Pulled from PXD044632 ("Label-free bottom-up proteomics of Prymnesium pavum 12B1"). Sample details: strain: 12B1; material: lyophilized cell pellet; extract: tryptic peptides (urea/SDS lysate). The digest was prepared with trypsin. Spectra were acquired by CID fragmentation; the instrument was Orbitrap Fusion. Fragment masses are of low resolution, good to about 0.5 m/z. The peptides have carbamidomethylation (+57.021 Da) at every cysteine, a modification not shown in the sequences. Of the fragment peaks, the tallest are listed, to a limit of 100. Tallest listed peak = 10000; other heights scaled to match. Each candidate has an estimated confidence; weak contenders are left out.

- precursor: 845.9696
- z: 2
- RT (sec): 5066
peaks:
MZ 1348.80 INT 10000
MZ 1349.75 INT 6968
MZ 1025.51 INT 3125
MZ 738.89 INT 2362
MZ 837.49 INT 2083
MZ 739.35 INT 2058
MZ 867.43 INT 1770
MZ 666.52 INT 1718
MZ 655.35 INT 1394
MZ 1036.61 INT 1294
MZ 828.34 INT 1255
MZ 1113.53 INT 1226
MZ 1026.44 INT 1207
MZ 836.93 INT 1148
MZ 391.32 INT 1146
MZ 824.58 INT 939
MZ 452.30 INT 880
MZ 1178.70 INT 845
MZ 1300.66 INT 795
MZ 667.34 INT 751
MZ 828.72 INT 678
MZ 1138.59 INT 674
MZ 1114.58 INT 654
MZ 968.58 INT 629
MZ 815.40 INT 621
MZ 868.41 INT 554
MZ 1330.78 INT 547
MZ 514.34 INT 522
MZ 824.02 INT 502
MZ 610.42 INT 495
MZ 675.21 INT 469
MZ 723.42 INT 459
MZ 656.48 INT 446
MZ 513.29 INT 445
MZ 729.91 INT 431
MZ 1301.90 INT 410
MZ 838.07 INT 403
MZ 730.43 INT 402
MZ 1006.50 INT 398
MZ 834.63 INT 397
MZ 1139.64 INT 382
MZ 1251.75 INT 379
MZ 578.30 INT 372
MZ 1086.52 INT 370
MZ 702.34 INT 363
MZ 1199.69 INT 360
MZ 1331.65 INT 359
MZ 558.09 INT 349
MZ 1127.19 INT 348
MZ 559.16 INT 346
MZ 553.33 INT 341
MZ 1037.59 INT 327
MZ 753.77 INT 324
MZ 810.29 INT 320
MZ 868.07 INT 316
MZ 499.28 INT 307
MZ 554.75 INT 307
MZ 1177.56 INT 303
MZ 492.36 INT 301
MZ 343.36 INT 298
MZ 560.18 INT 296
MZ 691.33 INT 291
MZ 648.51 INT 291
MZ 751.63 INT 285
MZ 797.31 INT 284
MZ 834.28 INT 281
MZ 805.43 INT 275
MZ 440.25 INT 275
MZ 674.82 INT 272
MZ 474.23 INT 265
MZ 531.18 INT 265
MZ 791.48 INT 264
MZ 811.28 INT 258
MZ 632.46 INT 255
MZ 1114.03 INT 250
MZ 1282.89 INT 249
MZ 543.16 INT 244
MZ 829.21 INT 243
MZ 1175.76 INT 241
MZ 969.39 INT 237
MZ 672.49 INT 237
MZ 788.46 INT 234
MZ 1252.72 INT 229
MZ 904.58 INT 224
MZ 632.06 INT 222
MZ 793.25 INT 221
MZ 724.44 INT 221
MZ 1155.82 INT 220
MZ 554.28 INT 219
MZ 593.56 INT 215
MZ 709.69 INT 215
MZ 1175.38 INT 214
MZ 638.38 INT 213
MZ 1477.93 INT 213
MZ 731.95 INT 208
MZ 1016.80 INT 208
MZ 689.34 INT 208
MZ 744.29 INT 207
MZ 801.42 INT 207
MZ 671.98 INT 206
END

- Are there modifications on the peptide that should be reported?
  No, nothing to report.

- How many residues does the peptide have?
  It has 15 residues.

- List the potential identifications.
  * TIKPILGTPDYTPFK | 99%

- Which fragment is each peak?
  y12 (1348.80) | y12 iso1 (1349.75) | y9 (1025.51) | y13++ (738.89) | y7 (867.43) | b6 (666.52) | y5 (655.35) | b10 (1036.61) | y9 iso1 (1026.44) | precursor-H2O++ (836.93) | y3 (391.32) | b8 (824.58) | b9-H2O++ (452.30) | b12 (1300.66) | b6 iso1 (667.34) | y10 (1138.59) | y8 (968.58) | y12-H2O (1330.78) | b7 (723.42) | y5 iso1 (656.48) | y10 iso1 (1139.64) | y11 (1251.75) | b11 (1199.69) | b5 (553.33) | b10 iso1 (1037.59) | y4 (492.36) | b3 (343.36) | b6-H2O (648.51) | b4 (440.25) | y8 iso1 (969.39) | y11 iso1 (1252.72) | b9-NH3 (904.58) | b7 iso1 (724.44)

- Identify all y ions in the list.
  y3, y4, y5, y7, y8, y9, y10, y11, y12 and y13.